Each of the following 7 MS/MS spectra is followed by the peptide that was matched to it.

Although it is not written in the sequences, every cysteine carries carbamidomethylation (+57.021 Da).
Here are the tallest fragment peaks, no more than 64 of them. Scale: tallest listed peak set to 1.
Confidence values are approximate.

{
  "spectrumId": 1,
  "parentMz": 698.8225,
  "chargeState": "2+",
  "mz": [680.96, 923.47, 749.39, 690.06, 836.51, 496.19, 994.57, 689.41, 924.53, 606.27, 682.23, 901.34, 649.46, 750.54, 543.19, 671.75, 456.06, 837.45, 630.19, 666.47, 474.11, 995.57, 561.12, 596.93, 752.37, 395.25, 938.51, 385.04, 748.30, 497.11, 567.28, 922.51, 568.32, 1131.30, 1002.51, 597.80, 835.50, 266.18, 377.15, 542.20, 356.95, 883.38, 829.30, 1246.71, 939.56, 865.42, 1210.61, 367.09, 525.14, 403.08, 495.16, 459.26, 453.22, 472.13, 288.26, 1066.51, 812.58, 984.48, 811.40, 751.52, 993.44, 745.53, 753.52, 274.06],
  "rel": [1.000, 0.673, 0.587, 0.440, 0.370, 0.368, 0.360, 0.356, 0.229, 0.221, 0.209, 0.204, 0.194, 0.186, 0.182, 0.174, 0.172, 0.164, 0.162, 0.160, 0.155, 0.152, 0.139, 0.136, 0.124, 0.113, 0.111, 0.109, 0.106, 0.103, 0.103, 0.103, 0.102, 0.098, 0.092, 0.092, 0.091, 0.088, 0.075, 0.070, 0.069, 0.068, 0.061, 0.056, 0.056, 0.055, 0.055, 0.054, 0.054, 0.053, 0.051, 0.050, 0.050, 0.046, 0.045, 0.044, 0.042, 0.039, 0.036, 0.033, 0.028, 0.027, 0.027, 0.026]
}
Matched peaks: {"266.18": "y2 +DK[Label:2H(4)]", "395.25": "y3 +E", "496.19": "y4 +T", "749.39": "y7 +GPV", "836.51": "y8 +S", "923.47": "y9 +S", "994.57": "y10 +A", "1210.61": "y12 +SE", "274.06": "b3 +ADS", "403.08": "b4 +E", "474.11": "b5 +A", "561.12": "b6 +S", "901.34": "b10", "1002.51": "b11 +T", "1131.30": "b12 +E", "1246.71": "b13 +D", "377.15": "y3-H2O", "596.93": "y12-H2O^2+", "385.04": "b4-H2O", "456.06": "b5-H2O", "543.19": "b6-H2O", "630.19": "b7-H2O", "883.38": "b10-H2O", "984.48": "b11-H2O", "690.06": "p-H2O^2+", "497.11": "y4 M+1", "750.54": "y7 M+1", "837.45": "y8 M+1", "924.53": "y9 M+1", "995.57": "y10 M+1"}
Peptide: ADSEASSGPVTEDK[Label:2H(4)]
Assignment confidence: 0.98
Bonds covered: 10 of 13
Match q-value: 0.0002

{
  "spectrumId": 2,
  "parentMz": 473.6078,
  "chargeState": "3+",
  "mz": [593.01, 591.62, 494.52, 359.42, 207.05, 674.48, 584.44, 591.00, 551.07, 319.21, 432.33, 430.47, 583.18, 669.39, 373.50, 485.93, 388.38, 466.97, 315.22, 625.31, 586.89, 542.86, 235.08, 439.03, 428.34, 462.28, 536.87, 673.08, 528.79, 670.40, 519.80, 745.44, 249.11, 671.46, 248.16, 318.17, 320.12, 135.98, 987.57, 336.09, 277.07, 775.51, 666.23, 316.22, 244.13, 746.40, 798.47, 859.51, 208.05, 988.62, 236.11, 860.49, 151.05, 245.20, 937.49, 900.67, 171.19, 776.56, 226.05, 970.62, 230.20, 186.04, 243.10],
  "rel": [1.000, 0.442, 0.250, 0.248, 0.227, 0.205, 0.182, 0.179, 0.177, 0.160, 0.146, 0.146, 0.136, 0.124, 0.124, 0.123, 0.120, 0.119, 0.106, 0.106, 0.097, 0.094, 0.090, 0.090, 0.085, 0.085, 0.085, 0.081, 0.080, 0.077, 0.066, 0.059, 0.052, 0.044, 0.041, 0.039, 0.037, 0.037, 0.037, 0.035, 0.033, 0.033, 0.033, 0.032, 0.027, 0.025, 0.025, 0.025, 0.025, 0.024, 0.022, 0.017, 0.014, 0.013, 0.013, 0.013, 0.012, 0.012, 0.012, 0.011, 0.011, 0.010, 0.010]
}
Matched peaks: {"248.16": "y2 +PK[Label:2H(4)]", "319.21": "y3 +A", "432.33": "y4 +I", "900.67": "y8", "593.01": "y10^2+ +FH", "235.08": "b2 +AY", "745.44": "b6", "373.50": "b6^2+", "859.51": "b7 +N", "430.47": "b7^2+", "987.57": "b8 +Q", "494.52": "b8^2+", "551.07": "b9^2+ +I", "207.05": "a2", "674.48": "y6 or y11^2+", "135.98": "immonium Y", "746.40": "b6 M+1", "860.49": "b7 M+1", "988.62": "b8 M+1"}
Peptide: AYFHLLNQIAPK[Label:2H(4)]
Assignment confidence: 0.99
Bonds covered: 7 of 11
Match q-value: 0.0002

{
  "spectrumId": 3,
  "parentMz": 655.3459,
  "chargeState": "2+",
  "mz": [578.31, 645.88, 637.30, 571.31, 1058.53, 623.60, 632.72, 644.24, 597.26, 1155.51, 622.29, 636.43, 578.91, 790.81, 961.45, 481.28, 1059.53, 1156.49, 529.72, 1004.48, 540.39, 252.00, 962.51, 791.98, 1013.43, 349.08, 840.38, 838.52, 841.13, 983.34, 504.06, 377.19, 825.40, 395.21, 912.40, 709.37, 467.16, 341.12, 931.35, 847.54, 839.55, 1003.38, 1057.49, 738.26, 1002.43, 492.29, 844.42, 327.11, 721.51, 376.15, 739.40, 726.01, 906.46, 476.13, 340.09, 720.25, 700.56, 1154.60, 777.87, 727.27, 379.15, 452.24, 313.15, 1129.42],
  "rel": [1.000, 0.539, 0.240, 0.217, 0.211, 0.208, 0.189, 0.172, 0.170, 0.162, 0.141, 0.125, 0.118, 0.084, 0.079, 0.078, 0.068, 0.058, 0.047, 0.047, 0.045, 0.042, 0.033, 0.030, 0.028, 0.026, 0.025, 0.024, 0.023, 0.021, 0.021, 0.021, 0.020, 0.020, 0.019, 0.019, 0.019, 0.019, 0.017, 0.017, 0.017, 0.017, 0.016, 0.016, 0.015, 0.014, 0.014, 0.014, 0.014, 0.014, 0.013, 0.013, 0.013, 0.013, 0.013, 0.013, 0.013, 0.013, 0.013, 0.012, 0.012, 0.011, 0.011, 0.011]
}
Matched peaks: {"961.45": "y9", "481.28": "y9^2+", "1058.53": "y10 +P", "529.72": "y10^2+", "1155.51": "y11 +P", "578.31": "y11^2+", "252.00": "b3 +GPP", "349.08": "b4 +P", "644.24": "b7 +PPT", "645.88": "p-H2O^2+", "962.51": "y9 M+1", "1059.53": "y10 M+1", "1156.49": "y11 M+1"}
Peptide: GPPPPPTASEPTR[Label:13C(6)]
Assignment confidence: 0.98
Bonds covered: 4 of 12
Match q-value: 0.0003

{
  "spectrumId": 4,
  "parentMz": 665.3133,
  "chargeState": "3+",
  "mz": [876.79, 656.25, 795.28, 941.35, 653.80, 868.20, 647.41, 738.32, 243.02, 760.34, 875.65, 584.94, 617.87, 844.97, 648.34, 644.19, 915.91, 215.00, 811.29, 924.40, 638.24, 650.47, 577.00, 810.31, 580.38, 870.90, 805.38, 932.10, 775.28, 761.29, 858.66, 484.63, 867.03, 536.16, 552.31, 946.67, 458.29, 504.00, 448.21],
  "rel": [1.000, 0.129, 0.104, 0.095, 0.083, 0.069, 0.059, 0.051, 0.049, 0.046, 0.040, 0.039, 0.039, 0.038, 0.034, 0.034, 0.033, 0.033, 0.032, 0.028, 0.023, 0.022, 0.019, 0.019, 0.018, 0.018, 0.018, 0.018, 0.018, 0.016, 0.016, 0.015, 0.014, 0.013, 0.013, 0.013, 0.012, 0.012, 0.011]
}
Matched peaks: {"760.34": "y6", "656.25": "y11^2+", "795.28": "y13^2+ +NY", "876.79": "y14^2+ +Y", "584.94": "y14^3+", "941.35": "y15^2+ +E", "243.02": "b2 +LE", "617.87": "b10^2+", "647.41": "y11-H2O^2+", "215.00": "a2", "761.29": "y6 M+1"}
Peptide: LEYNYNSHNVYIM[Oxidation]ADK[Label:2H(4)]
Assignment confidence: 0.90
Bonds covered: 5 of 15
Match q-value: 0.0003

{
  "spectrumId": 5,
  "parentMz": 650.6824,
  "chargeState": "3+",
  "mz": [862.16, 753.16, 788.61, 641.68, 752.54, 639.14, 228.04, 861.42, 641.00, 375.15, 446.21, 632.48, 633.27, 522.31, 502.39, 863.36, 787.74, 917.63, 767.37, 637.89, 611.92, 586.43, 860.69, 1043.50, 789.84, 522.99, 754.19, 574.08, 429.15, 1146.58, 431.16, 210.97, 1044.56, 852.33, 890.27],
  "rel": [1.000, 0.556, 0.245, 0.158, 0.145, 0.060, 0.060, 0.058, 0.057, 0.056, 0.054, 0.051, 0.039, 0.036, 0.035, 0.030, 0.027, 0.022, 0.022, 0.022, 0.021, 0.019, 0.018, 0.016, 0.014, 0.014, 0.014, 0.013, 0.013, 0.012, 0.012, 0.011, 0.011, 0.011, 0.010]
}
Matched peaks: {"767.37": "y7", "1146.58": "y11", "753.16": "y14^2+ +PEK[Label:2H(4)]", "502.39": "y14^3+", "788.61": "y15^2+ +A", "862.16": "y16^2+ +F", "228.04": "b2 +VQ", "375.15": "b3 +F", "446.21": "b4 +A", "641.00": "b12^2+"}
Peptide: VQFAPEK[Label:2H(4)]PGPQPSAETTR[Label:13C(6)]
Assignment confidence: 0.90
Bonds covered: 6 of 17
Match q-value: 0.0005

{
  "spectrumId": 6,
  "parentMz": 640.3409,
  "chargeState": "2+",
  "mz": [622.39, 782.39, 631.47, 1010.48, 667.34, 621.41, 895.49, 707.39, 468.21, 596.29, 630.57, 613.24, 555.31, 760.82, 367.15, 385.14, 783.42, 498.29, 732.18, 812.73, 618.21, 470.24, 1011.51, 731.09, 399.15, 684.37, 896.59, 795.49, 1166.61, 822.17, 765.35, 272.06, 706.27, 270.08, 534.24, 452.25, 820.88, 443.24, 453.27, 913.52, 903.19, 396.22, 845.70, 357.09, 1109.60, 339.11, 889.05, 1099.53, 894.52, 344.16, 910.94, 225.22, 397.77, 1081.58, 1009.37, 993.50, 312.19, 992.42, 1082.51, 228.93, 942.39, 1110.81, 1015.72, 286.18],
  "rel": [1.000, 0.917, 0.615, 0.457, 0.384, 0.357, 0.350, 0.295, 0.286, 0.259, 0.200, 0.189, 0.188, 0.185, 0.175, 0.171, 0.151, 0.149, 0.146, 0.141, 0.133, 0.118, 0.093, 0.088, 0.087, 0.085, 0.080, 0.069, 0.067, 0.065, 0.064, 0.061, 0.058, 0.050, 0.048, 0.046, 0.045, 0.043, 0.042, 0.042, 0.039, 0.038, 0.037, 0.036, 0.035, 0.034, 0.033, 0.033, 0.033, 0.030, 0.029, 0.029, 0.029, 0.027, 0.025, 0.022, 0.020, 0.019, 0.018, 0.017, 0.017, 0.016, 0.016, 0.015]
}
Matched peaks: {"468.21": "y3 +TWR[Label:13C(6)]", "596.29": "y4 +Q", "667.34": "y5 +A", "782.39": "y6 +D", "895.49": "y7 +L", "1010.48": "y8 +D", "1109.60": "y9 +V", "555.31": "y9^2+", "1166.61": "y10 +G", "270.08": "b3 +LGV", "385.14": "b4 +D", "498.29": "b5 +L", "613.24": "b6 +D", "684.37": "b7 +A", "913.52": "b9 +QT", "1099.53": "b10 +W", "765.35": "y6-NH3", "992.42": "y8-H2O", "993.50": "y8-NH3", "795.49": "b8-NH3", "1081.58": "b10-H2O", "357.09": "a4", "470.24": "a5", "367.15": "y2 or b4-H2O", "631.47": "p-H2O^2+", "783.42": "y6 M+1", "896.59": "y7 M+1", "1011.51": "y8 M+1"}
Peptide: LGVDLDAQTWR[Label:13C(6)]
Assignment confidence: 0.99
Bonds covered: 10 of 10
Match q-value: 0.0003

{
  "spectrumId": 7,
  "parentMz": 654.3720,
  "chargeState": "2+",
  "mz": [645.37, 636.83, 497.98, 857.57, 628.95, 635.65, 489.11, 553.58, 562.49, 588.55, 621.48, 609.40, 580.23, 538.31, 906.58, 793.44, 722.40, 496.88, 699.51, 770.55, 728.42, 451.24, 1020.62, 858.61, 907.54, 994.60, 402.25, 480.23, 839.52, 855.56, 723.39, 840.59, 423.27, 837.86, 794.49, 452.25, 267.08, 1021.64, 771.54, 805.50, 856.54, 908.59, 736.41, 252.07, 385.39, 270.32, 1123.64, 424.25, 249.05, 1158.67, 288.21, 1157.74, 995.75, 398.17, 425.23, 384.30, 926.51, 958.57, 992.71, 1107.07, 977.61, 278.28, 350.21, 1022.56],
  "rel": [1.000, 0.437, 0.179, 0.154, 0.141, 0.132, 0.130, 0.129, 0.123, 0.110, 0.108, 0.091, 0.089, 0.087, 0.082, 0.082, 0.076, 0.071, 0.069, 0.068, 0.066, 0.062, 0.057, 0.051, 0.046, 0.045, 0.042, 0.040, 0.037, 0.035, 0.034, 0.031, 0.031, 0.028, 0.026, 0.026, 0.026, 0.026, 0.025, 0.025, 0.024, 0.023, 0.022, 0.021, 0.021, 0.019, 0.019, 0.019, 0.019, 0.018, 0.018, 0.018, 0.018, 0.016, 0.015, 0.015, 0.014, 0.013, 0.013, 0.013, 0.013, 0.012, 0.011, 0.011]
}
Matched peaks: {"288.21": "y2 +HK[Label:2H(4)]", "402.25": "y3 +N", "699.51": "y6 +LAI", "770.55": "y7 +A", "857.57": "y8 +S", "994.60": "y9 +H", "497.98": "y9^2+", "562.49": "y10^2+ +E", "451.24": "b4", "538.31": "b5 +S", "609.40": "b6 +A", "722.40": "b7 +L", "793.44": "b8 +A", "906.58": "b9 +I", "1020.62": "b10 +N", "839.52": "y8-H2O", "489.11": "y9-H2O^2+", "553.58": "y10-H2O^2+", "423.27": "a4", "645.37": "p-H2O^2+", "452.25": "b4 M+1", "723.39": "b7 M+1", "771.54": "y7 M+1", "794.49": "b8 M+1", "858.61": "y8 M+1", "907.54": "b9 M+1", "995.75": "y9 M+1", "1021.64": "b10 M+1"}
Peptide: ALEHSALAINHK[Label:2H(4)]
Assignment confidence: 0.99
Bonds covered: 9 of 11
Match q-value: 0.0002

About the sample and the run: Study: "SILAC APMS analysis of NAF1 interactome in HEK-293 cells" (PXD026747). Sample: Homo sapiens. SILAC (light/medium/heavy) GFP-Trap IP, SDS-PAGE, ten gel slices, in-gel trypsin digestion, nanoLC on LTQ Orbitrap Elite, CID in ion trap. For digestion, trypsin was used. Mass spectrometer: LTQ Orbitrap Elite. Fragment tolerance: 0.5 m/z.